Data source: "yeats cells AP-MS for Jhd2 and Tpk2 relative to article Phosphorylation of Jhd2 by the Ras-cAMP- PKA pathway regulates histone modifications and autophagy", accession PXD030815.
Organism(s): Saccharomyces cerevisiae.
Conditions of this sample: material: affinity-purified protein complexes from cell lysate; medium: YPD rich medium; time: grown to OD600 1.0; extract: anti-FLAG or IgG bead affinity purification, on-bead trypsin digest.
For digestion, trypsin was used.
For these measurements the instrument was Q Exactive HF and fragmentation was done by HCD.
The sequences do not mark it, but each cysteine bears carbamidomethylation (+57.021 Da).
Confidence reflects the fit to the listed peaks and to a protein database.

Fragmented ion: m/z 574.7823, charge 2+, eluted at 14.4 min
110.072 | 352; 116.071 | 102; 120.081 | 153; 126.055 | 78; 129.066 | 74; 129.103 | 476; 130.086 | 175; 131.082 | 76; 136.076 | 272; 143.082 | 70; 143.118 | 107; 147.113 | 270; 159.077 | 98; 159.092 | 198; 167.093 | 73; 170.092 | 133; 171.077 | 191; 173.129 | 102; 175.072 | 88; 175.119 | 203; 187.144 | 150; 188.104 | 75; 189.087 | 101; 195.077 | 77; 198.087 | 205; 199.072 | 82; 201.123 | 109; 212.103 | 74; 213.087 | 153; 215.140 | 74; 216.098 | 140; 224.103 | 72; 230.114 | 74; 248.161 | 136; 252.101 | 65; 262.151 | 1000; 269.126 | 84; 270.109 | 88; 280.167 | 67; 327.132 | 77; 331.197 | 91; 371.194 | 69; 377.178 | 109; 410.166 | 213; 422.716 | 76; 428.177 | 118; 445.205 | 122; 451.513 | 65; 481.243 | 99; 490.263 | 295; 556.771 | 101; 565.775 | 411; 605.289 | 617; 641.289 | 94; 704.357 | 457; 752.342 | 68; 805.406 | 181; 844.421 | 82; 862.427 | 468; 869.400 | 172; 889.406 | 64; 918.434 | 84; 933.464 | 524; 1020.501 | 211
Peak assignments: int(AG) (129.066), int(SA-CO) (131.082), int(SA) (159.077), int(TV-CO) (173.129), y(1) (175.119), a(2) (188.104), b(2)-H2O (198.087), b(2)-NH3 (199.072), int(TV) (201.123), int(AGT-H2O) (212.103), b(2) (216.098), int(AGT) (230.114), y(2) (262.151), b(3)-H2O (269.126), b(3)-NH3 (270.109), b(4)-NH3 (327.132), y(3) (377.178), y(8)-H2O^2 (422.716), b(5)-NH3 (428.177), b(5) (445.205), y(4) (490.263), parent-H2O^2 (565.775), y(5) (605.289), b(7)-H2O (641.289), y(6) (704.357), y(7) (805.406), y(8)-H2O (844.421), y(8) (862.427), b(9)-H2O (869.400), y(9) (933.464), y(10) (1020.501)
Suggested sequence: QSAGTVDLDSR (firm)
Modifications: none
Formula: C45H77N15O20
Explained intensity: 59%
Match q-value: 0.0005
Protein match: Trehalose-phosphatase (TPS2, P31688)
Species: Saccharomyces cerevisiae
Observed mass: 1147.550 Da
Order taken from the database: none